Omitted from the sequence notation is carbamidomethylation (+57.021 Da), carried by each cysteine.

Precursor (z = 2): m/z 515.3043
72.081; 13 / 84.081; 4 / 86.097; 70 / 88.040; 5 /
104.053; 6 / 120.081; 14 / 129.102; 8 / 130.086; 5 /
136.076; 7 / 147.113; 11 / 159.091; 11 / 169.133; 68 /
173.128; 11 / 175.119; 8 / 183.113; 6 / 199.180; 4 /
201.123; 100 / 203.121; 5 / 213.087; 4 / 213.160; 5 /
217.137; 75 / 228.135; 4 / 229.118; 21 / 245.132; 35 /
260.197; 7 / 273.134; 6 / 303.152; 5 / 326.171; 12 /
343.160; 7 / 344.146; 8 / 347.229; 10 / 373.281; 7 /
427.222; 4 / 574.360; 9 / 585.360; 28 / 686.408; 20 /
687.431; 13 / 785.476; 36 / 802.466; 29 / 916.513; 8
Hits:
1. LMVTPDILK, very strong
Elemental formula: C47H84N10O13S | Monoisotopic mass: 1028.5940 Da | Matched intensity: 70% | Bond coverage: 7 of 8 | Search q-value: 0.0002 | Taxon: Psylliodes chrysocephalus | Observed mass: 1028.594 Da | Residues the ladder does not order: P5-D6
Fragment annotation:
72.08 V immonium
84.08 K-NH3 immonium
86.10 L/I immonium
88.04 D immonium
104.05 M immonium
129.10 y1-H2O
130.09 y1-NH3
147.11 y1
173.13 int VT-CO
183.11 int VT-H2O
201.12 int VT
213.09 int PD
217.14 a2
229.12 int DI
245.13 b2
260.20 y2
326.17 int PDI
373.28 y3
427.22 int TPDI
585.36 y5
686.41 y6
785.48 y7
916.51 y8

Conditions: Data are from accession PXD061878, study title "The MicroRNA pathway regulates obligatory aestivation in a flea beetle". Organism: Psylliodes chrysocephalus. Experimental condition: material: whole body, adult females (pool of 4). The proteins underwent trypsin digestion. MS instrument: Q Exactive | fragmentation: HCD.